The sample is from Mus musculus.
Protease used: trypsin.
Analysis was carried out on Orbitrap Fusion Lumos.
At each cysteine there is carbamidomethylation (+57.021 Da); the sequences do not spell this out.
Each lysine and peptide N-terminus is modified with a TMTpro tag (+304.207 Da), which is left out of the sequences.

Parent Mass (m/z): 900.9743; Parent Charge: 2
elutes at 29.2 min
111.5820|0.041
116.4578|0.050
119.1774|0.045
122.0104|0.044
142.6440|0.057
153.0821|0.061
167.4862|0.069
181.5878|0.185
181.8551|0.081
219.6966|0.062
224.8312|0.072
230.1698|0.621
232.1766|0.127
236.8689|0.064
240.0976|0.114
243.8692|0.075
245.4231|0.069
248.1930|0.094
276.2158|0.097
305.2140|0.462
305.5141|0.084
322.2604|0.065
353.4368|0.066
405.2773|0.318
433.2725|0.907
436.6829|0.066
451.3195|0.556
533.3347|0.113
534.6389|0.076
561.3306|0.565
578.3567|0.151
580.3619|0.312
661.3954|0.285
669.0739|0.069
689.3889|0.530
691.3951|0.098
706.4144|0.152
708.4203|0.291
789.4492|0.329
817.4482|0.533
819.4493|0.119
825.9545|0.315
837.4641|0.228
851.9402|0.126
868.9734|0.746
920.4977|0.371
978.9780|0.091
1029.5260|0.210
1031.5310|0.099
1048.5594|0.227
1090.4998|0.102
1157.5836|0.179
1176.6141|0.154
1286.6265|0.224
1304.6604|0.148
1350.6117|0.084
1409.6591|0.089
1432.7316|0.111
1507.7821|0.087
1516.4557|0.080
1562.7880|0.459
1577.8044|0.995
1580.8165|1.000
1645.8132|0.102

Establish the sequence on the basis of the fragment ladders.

Precursor m/z 900.9743, charge 2+, neutral mass 1799.934 Da.

Start at 19.018 (water plus a proton) and follow the y series from the C-terminus:
y1 451.3195: +432.3017 = K(+304.21)
y2 580.3619: +129.0424 = E
y3 708.4203: +128.0584 = Q
y4 837.4641: +129.0438 = E
Difference between MH+ and the last y ion: 963.48 = a stretch that the mass alone does not identify

b series, read from the N-terminus, beginning at a proton (1.007):
b1 433.2725: +432.2652 = Q with the terminal +304.21
b2 561.3306: +128.0581 = Q
b3 689.3889: +128.0583 = Q
b4 817.4482: +128.0593 = Q

From b 817.4482, y 837.4641 and the neutral mass: 147.04 = M(+15.99)

The peptide that matches is QQQQM[Oxidation]EQEK, with a calculated mass of 1799.933 Da.

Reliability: 0.99
Marked peaks: 433.2725: b1; 868.9734: prec-CH4SO 2+; 561.3306: b2; 451.3195: y1; 817.4482: b4; 689.3889: b3; 305.2140: intact tag; 920.4977: y5-CH4SO; 789.4492: a4; 405.2773: a1; 580.3619: y2; 708.4203: y3; 661.3954: a3; 837.4641: y4; 1048.5594: y6-CH4SO; 1286.6265: b8-CH4SO; 1029.5260: b6-CH4SO; 1157.5836: b7-CH4SO; 1176.6141: y7-CH4SO; 819.4493: y4-H2O; 533.3347: a2; 691.3951: y3-NH3